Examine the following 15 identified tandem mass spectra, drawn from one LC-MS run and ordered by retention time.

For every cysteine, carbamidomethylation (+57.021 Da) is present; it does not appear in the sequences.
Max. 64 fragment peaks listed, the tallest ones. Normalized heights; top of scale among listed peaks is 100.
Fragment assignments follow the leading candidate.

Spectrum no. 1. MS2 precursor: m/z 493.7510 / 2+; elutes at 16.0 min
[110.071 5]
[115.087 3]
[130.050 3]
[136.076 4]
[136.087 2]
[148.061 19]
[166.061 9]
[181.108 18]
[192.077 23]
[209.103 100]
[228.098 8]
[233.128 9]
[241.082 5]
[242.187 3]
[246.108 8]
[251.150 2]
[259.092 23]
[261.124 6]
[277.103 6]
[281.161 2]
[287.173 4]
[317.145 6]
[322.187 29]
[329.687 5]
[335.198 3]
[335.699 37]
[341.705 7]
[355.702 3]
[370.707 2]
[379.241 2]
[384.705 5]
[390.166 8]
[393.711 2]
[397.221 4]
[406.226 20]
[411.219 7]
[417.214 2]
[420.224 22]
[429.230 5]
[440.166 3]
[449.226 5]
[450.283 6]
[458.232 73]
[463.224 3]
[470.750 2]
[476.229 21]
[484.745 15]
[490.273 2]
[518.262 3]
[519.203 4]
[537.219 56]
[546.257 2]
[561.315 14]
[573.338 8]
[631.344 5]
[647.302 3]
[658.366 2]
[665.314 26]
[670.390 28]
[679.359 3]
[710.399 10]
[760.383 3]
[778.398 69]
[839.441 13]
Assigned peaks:
148.06	y1
277.10	y2
440.17	y3
537.22	y4
665.31	y5
778.40	y6
458.23	y7^2
209.10	b2
322.19	b3
450.28	b4
710.40	b6
355.70	b6^2
839.44	b7
420.22	b7^2
130.05	y1-H2O
259.09	y2-H2O
647.30	y5-H2O
760.38	y6-H2O
449.23	y7-H2O^2
411.22	b7-H2O^2
181.11	a2
484.75	precursor-H2O^2
233.13	int PY-CO
242.19	int LK
251.15	int HL
261.12	int PY
390.17	int PYE
518.26	int KPYE
110.07	H immonium
136.08	Y immonium
Proposed sequence: AHLKPYEE (confidence 0.99)

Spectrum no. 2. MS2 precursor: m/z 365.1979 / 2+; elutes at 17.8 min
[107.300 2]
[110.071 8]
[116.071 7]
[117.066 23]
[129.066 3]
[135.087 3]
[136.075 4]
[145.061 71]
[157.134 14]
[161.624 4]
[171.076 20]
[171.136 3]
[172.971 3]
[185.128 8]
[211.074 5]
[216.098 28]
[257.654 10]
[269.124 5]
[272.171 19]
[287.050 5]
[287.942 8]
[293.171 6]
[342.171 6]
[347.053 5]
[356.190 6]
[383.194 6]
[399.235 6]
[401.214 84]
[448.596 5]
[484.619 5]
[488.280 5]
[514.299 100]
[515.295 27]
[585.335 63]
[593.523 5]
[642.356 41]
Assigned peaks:
116.07	y1
272.17	y2
401.21	y3
514.30	y4
257.65	y4^2
585.34	y5
293.17	y5^2
642.36	y6
145.06	b2
216.10	b3
117.07	a2
356.19	precursor-H2O^2
129.07	int GA
157.13	int AL-CO
185.13	int AL
399.24	int LER
Proposed sequence: SGALERP (confidence 0.99)

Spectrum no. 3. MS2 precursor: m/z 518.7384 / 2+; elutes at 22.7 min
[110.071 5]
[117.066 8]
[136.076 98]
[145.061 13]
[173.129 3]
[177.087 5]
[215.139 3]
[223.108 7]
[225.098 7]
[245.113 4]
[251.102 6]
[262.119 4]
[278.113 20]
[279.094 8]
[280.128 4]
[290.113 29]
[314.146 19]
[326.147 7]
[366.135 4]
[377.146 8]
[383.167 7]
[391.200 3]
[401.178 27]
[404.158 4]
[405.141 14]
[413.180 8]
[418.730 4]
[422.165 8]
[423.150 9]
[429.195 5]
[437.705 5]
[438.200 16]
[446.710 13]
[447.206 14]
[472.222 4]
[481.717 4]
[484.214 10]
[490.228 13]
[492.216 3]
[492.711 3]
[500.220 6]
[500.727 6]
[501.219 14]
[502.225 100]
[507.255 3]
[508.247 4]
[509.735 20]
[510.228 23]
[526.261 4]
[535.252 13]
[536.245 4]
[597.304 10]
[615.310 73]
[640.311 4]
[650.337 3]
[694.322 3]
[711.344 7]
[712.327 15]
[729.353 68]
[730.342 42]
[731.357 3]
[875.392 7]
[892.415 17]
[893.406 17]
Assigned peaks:
177.09	y2
314.15	y3
401.18	y4
502.23	y5
615.31	y6
729.35	y7
892.42	y8
446.71	y8^2
490.23	y9^2
145.06	b2
422.17	b4
535.25	b5
383.17	y4-H2O
484.21	y5-H2O
597.30	y6-H2O
711.34	y7-H2O
712.33	y7-NH3
875.39	y8-NH3
437.71	y8-H2O^2
438.20	y8-NH3^2
481.72	y9-NH3^2
290.11	b3-H2O
404.16	b4-H2O
405.14	b4-NH3
117.07	a2
280.13	a3
507.26	a5
509.74	precursor-H2O^2
510.23	precursor-NH3^2
215.14	int LT
223.11	int SY-CO
225.10	int SH
251.10	int SY
278.11	int YN
326.15	int TSH
391.20	int YNL
413.18	int TSHS
110.07	H immonium
136.08	Y immonium
Proposed sequence: GSYNLTSHSA (confidence 0.99)

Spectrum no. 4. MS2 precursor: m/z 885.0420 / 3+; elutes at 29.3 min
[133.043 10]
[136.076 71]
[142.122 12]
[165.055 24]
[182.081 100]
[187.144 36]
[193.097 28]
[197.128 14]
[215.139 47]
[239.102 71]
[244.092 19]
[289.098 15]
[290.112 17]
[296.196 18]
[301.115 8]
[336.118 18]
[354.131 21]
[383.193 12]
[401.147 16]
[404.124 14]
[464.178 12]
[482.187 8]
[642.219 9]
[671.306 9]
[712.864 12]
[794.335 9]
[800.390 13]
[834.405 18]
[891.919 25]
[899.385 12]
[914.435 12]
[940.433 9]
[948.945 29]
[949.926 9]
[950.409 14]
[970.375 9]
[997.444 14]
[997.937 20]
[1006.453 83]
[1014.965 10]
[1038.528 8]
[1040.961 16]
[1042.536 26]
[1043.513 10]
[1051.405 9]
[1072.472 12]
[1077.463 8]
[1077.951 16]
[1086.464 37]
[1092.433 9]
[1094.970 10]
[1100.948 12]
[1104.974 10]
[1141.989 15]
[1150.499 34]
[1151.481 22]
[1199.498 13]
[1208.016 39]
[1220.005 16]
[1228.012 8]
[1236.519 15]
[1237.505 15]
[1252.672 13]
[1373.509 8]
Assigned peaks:
182.08	y1
239.10	y2
354.13	y3
482.19	y4
642.22	y5
1220.01	y21^2
215.14	b2
800.39	b7
914.44	b8
1042.54	b9
1252.67	b11
712.86	b13^2
834.41	b15^2
891.92	b16^2
948.95	b17^2
1006.45	b18^2
1086.46	b19^2
1150.50	b20^2
1208.02	b21^2
1236.52	b22^2
336.12	y3-H2O
464.18	y4-H2O
197.13	b2-H2O
296.20	b3-H2O
940.43	b17-NH3^2
997.44	b18-H2O^2
997.94	b18-NH3^2
1077.46	b19-H2O^2
1077.95	b19-NH3^2
1141.99	b20-NH3^2
1199.50	b21-NH3^2
1228.01	b22-NH3^2
187.14	a2
244.09	int DQ
289.10	int CQ
301.12	int GDQ
383.19	int PIGD
404.12	int DCQ
133.04	C(cam) immonium
136.08	Y immonium
Proposed sequence: LTVDAYHNKPIGDQDDNDCQDGY (confidence 0.99)

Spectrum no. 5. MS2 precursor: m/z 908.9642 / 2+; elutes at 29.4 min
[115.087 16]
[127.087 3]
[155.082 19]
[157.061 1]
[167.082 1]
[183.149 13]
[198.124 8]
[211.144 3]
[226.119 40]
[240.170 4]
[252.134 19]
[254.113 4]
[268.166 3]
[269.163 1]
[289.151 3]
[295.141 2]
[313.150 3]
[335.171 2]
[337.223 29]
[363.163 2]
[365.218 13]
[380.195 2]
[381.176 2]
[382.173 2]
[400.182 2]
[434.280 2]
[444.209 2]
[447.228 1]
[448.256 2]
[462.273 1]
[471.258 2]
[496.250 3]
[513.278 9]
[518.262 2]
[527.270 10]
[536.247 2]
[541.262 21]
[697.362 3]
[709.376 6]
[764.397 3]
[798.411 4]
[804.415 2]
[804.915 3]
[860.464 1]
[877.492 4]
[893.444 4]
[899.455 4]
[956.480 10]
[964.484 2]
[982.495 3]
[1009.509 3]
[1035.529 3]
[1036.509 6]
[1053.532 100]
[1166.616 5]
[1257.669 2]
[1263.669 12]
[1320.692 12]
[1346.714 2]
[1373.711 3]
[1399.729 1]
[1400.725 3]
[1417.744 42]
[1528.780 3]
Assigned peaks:
444.21	y5
541.26	y6
697.36	y7
798.41	y8
899.46	y9
956.48	y10
1053.53	y11
527.27	y11^2
1166.62	y12
1263.67	y13
1320.69	y14
1417.74	y15
709.38	y15^2
400.18	b4
764.40	b8
1373.71	b14
1035.53	y11-H2O
1036.51	y11-NH3
518.26	y11-H2O^2
1399.73	y15-H2O
1400.73	y15-NH3
1528.78	y16-NH3
157.06	b2-H2O
254.11	b3-H2O
382.17	b4-H2O
536.25	b6-H2O
127.09	int PG-CO
155.08	int PG
183.15	int PL-CO
198.12	int PQ-CO
211.14	int PL
226.12	int PQ
252.13	int PGP
268.17	int GPL
295.14	int SPQ-H2O
313.15	int SPQ
365.22	int PGPL
380.20	int PQPG
381.18	int PPGE
462.27	int PGPLP
513.28	int PGTTR
Proposed sequence: SSPQPGPLPGTTRPPGEAA (confidence 0.99)

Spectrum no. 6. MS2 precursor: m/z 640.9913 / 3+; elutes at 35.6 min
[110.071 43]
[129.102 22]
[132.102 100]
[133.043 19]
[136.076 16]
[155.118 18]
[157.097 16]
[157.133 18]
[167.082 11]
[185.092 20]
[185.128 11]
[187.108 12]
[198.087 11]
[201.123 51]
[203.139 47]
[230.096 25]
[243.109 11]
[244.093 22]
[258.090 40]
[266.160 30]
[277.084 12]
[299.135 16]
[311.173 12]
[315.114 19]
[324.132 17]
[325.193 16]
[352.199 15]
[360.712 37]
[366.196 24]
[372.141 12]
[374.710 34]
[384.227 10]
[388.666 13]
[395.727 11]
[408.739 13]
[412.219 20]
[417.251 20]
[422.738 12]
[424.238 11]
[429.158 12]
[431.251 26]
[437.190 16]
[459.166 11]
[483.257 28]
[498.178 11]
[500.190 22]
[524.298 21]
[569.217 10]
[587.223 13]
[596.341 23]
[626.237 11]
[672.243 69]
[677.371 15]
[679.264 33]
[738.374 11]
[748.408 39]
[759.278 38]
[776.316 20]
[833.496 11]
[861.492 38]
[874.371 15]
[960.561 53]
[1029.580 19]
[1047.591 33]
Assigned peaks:
132.10	y1
203.14	y2
874.37	y10
266.16	b2
677.37	b6
748.41	b7
374.71	b7^2
861.49	b8
431.25	b8^2
960.56	b9
1047.59	b10
524.30	b10^2
738.37	b15^2
185.13	y2-H2O
366.20	b7-NH3^2
422.74	b8-NH3^2
1029.58	b10-H2O
833.50	a8
243.11	int GGGA
244.09	int AGD
299.14	int PSN
315.11	int PCG
412.22	int PSNL
483.26	int PSNLA
500.19	int PCGGGA
596.34	int PSNLAL
110.07	H immonium
133.04	C(cam) immonium
Proposed sequence: HKPSNLALVSPCGGGAGDAL (confidence 0.90)

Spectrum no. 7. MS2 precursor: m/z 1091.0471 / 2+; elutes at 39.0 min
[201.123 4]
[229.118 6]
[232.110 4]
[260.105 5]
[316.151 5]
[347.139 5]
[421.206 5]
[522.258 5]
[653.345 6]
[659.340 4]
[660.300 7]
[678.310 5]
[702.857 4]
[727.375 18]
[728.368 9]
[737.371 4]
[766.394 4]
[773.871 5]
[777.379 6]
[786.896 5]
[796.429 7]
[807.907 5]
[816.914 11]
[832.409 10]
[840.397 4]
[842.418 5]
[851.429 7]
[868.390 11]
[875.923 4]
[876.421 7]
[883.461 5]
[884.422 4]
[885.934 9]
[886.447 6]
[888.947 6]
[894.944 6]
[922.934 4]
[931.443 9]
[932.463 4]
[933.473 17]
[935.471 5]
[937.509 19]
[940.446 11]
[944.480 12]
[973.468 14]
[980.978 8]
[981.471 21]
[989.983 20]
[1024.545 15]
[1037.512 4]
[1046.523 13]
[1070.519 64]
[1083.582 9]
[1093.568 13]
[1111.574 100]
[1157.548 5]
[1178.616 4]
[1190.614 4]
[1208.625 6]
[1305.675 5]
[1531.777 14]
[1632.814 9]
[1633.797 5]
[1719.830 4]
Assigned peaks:
876.42	y8
973.47	y9
1070.52	y10
1157.55	y11
933.47	y18^2
229.12	b2
316.15	b3
727.38	b7
937.51	b9
1024.55	b10
1111.57	b11
1208.63	b12
1305.68	b13
653.35	b13^2
1531.78	b15
766.39	b15^2
1632.81	b16
816.91	b16^2
1719.83	b17
940.45	b18^2
989.98	b19^2
1046.52	b20^2
1093.57	b11-H2O
1190.61	b12-H2O
807.91	b16-H2O^2
851.43	b17-H2O^2
931.44	b18-H2O^2
980.98	b19-H2O^2
981.47	b19-NH3^2
1037.51	b20-H2O^2
201.12	a2
1083.58	a11
232.11	int CV-CO
260.11	int CV
347.14	int SCV
421.21	int PPPE
522.26	int PPPET
Proposed sequence: DLSPSARPISSPPPETSCVLA (confidence 0.99)

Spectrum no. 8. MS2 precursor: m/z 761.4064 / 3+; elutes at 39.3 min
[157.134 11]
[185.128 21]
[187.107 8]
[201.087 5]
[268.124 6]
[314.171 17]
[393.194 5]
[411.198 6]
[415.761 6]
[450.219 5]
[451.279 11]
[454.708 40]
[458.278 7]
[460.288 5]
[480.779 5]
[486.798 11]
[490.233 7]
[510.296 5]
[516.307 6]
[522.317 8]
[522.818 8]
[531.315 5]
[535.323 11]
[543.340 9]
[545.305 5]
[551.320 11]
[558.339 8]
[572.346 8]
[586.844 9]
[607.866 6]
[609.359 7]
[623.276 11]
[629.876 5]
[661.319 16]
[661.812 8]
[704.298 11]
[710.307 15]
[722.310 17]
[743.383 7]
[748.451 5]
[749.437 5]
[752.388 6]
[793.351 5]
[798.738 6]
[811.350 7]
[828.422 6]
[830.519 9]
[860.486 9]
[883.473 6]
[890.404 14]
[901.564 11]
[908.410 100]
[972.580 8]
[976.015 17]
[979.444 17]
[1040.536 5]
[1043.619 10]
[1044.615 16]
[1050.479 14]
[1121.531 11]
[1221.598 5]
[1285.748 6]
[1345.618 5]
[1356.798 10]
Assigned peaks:
187.11	y2
411.20	y4
623.28	y6
710.31	y7
811.35	y8
908.41	y9
454.71	y9^2
979.44	y10
490.23	y10^2
1050.48	y11
1121.53	y12
185.13	b2
314.17	b3
510.30	b5
609.36	b6
793.35	y8-H2O
890.40	y9-H2O
828.42	y18-H2O^2
976.02	y21-H2O^2
1040.54	y22-H2O^2
860.49	b9-H2O
1044.62	b11-H2O
1285.75	b14-H2O
1356.80	b15-H2O
157.13	a2
201.09	int AE
Proposed sequence: LAEPVVATPALVAAAPTSPDHSPA (confidence 0.99)

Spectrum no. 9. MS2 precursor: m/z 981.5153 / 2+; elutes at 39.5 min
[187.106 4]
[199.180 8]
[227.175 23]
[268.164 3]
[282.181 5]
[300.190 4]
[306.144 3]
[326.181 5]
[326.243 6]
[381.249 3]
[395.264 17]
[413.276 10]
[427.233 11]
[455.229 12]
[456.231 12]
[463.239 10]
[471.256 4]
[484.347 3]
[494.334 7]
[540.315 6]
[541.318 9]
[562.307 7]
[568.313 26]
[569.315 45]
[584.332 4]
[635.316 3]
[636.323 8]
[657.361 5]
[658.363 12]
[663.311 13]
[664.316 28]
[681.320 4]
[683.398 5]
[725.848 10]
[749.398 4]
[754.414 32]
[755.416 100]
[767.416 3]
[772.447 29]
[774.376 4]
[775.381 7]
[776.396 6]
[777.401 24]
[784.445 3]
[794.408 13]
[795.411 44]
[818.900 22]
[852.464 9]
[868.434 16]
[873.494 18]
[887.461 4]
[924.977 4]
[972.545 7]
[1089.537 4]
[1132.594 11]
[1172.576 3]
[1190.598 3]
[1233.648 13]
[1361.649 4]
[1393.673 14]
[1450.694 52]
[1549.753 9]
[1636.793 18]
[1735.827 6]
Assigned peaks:
326.18	y3
463.24	y4
562.31	y5
772.45	y7
873.49	y8
1132.59	y10
1233.65	y11
1393.67	y12
1450.69	y13
725.85	y13^2
1549.75	y14
775.38	y14^2
1636.79	y15
818.90	y15^2
868.43	y16^2
924.98	y17^2
227.18	b2
326.24	b3
413.28	b4
1089.54	b10
1190.60	b11
887.46	b16^2
395.26	b4-H2O
494.33	b5-H2O
1172.58	b11-H2O
199.18	a2
187.11	int VS
282.18	int LVS-H2O
300.19	int LVS
584.33	int PIVHH
683.40	int PIVHHV
Proposed sequence: ILVSVGCTCVTPIVHHVA (confidence 0.99)

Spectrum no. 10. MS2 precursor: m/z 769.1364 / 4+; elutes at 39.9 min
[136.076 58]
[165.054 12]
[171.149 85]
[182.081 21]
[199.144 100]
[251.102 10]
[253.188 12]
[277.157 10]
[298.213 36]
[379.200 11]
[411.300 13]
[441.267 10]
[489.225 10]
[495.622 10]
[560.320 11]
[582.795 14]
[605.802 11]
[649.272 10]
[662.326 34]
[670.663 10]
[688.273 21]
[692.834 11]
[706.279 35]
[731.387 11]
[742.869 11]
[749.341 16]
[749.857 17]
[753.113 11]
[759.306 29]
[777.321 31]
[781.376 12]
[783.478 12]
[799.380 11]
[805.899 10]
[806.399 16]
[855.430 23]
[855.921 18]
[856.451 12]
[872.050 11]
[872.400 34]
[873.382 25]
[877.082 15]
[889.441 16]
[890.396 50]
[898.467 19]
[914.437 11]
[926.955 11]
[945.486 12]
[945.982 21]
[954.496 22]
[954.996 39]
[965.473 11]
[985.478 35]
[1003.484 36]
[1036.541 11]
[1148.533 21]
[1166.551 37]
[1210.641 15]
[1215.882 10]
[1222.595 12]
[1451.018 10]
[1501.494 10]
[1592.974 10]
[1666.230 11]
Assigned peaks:
182.08	y1
706.28	y6
777.32	y7
890.40	y8
1003.48	y9
1166.55	y10
199.14	b2
298.21	b3
411.30	b4
783.48	b7
1210.64	b11
954.50	b18^2
251.10	y2-H2O
688.27	y6-H2O
759.31	y7-H2O
872.40	y8-H2O
873.38	y8-NH3
985.48	y9-H2O
1148.53	y10-H2O
731.39	b14-H2O^2
889.44	b17-NH3^2
945.49	b18-H2O^2
945.98	b18-NH3^2
171.15	a2
277.16	int LY
441.27	int VVLE
136.08	Y immonium
955.00	b18^2+i
Proposed sequence: VVVLESRPTDNPTANSNLYILAGHENSY (confidence 0.90)

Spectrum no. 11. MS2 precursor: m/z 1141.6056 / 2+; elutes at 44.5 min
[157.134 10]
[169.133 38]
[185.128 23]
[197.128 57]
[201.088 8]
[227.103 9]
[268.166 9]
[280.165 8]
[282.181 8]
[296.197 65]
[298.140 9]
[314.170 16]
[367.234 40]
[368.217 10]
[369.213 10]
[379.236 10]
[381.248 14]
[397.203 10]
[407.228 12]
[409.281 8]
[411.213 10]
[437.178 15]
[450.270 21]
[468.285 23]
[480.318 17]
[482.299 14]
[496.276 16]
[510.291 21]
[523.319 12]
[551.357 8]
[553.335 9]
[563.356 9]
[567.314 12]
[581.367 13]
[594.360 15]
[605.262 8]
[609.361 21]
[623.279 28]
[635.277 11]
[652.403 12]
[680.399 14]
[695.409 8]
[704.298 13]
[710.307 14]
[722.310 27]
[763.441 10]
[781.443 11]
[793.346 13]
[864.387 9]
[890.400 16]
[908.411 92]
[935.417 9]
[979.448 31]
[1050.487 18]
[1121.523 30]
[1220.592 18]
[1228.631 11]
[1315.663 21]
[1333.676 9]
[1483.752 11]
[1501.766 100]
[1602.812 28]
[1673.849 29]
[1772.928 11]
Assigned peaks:
623.28	y6
710.31	y7
908.41	y9
979.45	y10
1050.49	y11
1121.52	y12
1220.59	y13
1333.68	y14
1501.77	y16
1602.81	y17
1673.85	y18
1772.93	y19
185.13	b2
314.17	b3
510.29	b5
609.36	b6
680.40	b7
781.44	b8
605.26	y6-H2O
793.35	y8-H2O
890.40	y9-H2O
1315.66	y14-H2O
1483.75	y16-H2O
763.44	b8-H2O
157.13	a2
482.30	a5
581.37	a6
652.40	a7
169.13	int PV-CO
197.13	int PV
201.09	int AE
227.10	int EP
282.18	int PAL
296.20	int PVV
298.14	int AEP
367.23	int PVVA
369.21	int VATP
381.25	int PALV
437.18	int SPDH
635.28	int PTSPDH
Proposed sequence: LAEPVVATPALVAAAPTSPDHSPA (confidence 0.99)

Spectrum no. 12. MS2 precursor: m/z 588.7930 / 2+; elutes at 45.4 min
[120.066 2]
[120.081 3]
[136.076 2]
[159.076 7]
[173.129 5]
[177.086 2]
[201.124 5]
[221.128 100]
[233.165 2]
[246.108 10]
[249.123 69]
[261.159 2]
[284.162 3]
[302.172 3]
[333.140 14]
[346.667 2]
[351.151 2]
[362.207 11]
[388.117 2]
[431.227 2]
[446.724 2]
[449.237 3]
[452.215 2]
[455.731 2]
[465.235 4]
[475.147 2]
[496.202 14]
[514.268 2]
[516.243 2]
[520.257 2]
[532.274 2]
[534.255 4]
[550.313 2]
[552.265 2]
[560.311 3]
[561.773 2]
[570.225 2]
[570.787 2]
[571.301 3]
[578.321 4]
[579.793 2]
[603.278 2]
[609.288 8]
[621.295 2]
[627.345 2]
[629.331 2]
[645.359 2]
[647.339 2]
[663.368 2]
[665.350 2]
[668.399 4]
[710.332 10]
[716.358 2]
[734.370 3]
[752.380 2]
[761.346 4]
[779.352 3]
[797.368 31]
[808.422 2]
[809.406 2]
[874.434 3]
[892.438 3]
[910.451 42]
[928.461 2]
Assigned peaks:
120.07	y1
177.09	y2
351.15	y4
928.46	y9
249.12	b2
362.21	b3
449.24	b4
663.37	b6
159.08	y2-H2O
246.11	y3-H2O
333.14	y4-H2O
496.20	y5-H2O
609.29	y6-H2O
710.33	y7-H2O
797.37	y8-H2O
910.45	y9-H2O
431.23	b4-H2O
532.27	b5-H2O
645.36	b6-H2O
808.42	b7-H2O
221.13	a2
173.13	int LS-CO
201.12	int LS
233.17	int FL-CO
261.16	int FL
284.16	int LST-H2O
302.17	int LST
465.24	int STLY
120.08	F immonium
136.08	Y immonium
Proposed sequence: TFLSTLYSSGT (confidence 0.99)

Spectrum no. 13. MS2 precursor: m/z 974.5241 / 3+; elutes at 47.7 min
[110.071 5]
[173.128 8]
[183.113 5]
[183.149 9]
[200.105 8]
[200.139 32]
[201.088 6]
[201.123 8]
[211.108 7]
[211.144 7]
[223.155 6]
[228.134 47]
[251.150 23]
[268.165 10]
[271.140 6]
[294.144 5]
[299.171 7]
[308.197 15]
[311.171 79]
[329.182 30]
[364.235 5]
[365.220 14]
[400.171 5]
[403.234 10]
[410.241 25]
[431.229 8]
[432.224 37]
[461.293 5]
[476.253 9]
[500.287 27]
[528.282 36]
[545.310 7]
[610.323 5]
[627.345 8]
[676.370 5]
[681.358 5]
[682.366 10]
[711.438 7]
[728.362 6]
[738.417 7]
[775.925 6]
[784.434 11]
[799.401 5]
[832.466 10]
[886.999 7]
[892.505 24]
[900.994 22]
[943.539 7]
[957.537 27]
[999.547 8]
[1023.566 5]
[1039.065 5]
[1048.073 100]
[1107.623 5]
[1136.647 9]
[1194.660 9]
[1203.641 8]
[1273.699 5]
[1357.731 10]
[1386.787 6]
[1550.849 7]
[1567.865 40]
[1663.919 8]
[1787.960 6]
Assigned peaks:
432.22	y3
545.31	y4
682.37	y5
892.51	y7
1107.62	y9
1194.66	y10
1357.73	y11
1567.87	y13
784.43	y13^2
1787.96	y15
999.55	y17^2
1048.07	y18^2
228.13	b2
329.18	b3
627.35	b6
1550.85	y13-NH3
775.93	y13-NH3^2
1039.07	y18-H2O^2
211.11	b2-NH3
311.17	b3-H2O
410.24	b4-H2O
610.32	b6-NH3
681.36	b7-NH3
200.14	a2
173.13	int TV-CO
183.11	int TV-H2O
183.15	int PL-CO
200.11	int QA
201.09	int AE
201.12	int TV
211.14	int PL
223.16	int LH-CO
251.15	int LH
268.17	int PLG
271.14	int QAA
299.17	int VQA
308.20	int PPL
364.24	int LHI
365.22	int PPLG
431.23	int PLGY
528.28	int PPLGY
676.37	int PIYSSK
110.07	H immonium
Proposed sequence: NLTVQAAEPPLGYPIYSSKPLHIHLY (confidence 0.99)

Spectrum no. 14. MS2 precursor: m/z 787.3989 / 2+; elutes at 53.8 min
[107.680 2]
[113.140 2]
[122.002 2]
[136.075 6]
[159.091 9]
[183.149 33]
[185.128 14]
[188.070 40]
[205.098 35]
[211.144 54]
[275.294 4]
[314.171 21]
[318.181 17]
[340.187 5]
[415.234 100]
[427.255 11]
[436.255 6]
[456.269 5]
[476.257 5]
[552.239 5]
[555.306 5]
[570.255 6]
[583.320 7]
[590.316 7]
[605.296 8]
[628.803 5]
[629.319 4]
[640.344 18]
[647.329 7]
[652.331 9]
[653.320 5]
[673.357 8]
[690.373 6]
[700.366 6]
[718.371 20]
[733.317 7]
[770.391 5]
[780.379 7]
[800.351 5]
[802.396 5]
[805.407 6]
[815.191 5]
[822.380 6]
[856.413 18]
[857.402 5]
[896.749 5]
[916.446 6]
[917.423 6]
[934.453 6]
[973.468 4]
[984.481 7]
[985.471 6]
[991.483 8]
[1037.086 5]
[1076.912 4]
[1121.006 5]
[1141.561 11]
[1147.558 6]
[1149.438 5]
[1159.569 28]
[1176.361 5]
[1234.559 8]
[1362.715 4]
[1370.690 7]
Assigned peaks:
205.10	y1
318.18	y2
415.23	y3
583.32	y5
640.34	y6
856.41	y8
984.48	y10
1147.56	y11
185.13	b2
314.17	b3
427.26	b4
590.32	b5
647.33	b6
718.37	b7
805.41	b8
934.45	b9
991.48	b10
1159.57	b12
629.32	b6-H2O
700.37	b7-H2O
916.45	b9-H2O
973.47	b10-H2O
1141.56	b12-H2O
183.15	int PL-CO
211.14	int PL
136.08	Y immonium
159.09	W immonium
Proposed sequence: LAELYGASEGPAPLW (confidence 0.99)

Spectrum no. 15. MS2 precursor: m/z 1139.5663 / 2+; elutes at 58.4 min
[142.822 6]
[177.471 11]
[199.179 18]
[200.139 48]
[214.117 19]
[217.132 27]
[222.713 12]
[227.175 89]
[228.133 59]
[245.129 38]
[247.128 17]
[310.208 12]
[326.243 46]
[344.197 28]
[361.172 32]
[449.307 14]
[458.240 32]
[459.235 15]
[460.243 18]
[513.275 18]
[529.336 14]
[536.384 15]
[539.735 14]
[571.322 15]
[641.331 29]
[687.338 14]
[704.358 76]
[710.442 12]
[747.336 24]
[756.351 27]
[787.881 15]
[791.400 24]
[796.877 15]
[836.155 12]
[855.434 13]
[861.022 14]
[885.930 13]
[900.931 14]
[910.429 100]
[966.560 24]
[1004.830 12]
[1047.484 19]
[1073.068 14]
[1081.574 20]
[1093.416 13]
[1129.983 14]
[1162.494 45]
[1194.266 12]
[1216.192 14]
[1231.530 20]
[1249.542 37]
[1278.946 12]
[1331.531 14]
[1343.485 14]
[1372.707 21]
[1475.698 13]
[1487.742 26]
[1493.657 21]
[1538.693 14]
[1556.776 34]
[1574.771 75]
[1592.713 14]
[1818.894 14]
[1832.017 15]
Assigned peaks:
247.13	y2
361.17	y3
460.24	y4
704.36	y6
791.40	y7
227.18	b2
326.24	b3
536.38	b5
710.44	b7
966.56	b9
1081.57	b10
1372.71	b13
1487.74	b14
1574.77	b15
1818.89	b17
687.34	y6-NH3
1556.78	b15-H2O
199.18	a2
344.20	int PFV
458.24	int PFVN
571.32	int PFVNL
Proposed sequence: LIVPLSSQQDSGFDSPFVNLD (confidence 0.99)

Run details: Experimental condition: run type: standard. These are HCD spectra. These are synthetic peptides, not a digest.